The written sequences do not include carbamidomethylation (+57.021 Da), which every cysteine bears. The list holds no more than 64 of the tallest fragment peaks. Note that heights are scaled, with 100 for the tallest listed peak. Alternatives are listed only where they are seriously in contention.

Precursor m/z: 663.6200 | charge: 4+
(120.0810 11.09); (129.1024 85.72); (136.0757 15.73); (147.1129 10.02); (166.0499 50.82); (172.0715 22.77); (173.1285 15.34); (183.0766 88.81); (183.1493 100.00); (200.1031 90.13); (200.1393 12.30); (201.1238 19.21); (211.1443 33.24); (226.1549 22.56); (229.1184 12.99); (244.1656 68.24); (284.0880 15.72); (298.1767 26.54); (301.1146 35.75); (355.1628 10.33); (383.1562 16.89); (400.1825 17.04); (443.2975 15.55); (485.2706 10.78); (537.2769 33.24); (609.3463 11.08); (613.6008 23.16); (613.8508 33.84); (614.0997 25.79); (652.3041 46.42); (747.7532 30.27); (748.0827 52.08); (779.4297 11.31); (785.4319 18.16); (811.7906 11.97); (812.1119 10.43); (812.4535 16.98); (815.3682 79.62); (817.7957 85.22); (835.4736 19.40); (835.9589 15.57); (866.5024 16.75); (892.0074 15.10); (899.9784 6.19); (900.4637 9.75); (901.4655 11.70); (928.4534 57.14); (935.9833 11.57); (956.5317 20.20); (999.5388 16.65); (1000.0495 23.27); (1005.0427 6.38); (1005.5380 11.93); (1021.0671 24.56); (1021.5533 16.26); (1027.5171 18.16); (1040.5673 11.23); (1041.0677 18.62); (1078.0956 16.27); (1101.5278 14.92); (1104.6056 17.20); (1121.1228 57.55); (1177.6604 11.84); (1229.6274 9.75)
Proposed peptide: AQPLSLEELLAKKKAEEEAEAKPK as its M+1 isotope (prob. 90%)
Molecular formula: C117H200N30O39; Protein match: Probable ATP-dependent RNA helicase DDX23 (DDX23, Q9BUQ8); Protein's organism: Homo sapiens; Neutral mass: 2650.451 Da (M+1 peak); Residues the ladder does not order: A1-Q2, S5-L6, L10-K13, A15-E16, E17-E20, A21-K22
Matched peaks: y1-H2O at 129.1024 | y1 at 147.1129 | b2-NH3 at 183.0766 | b2 at 200.1031 | y2-H2O at 226.1549 | y2 at 244.1656 | int. PLS at 298.1767 | y4 at 443.2975 | y22++++ at 613.6008 | y22++++ isotope at 613.8508 | y22++++ 2nd isotope at 614.0997 | y20+++ at 747.7532 | y20+++ isotope at 748.0827 | y21+++ at 785.4319 | y22+++ at 817.7957 | y15++ at 835.4736 | b16-H2O++ at 866.5024 | y16++ at 892.0074 | y8 at 901.4655 | y17++ at 956.5317 | y18++ at 1021.0671 | y10 at 1101.5278 | b20++ at 1104.6056 | y20++ at 1121.1228 | y21++ at 1177.6604 | y11 at 1229.6274

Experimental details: organism=Homo sapiens. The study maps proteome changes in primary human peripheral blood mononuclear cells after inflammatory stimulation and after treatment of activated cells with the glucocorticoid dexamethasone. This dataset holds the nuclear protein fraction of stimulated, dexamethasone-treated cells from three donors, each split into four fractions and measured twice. Recorded for this sample: material: peripheral blood mononuclear cells; treatment: inflammatory stimulation plus dexamethasone; extract: nuclear proteins; method: Q Exactive LC-MS/MS. Proteolytic enzyme: trypsin. Precursor fragmentation: HCD.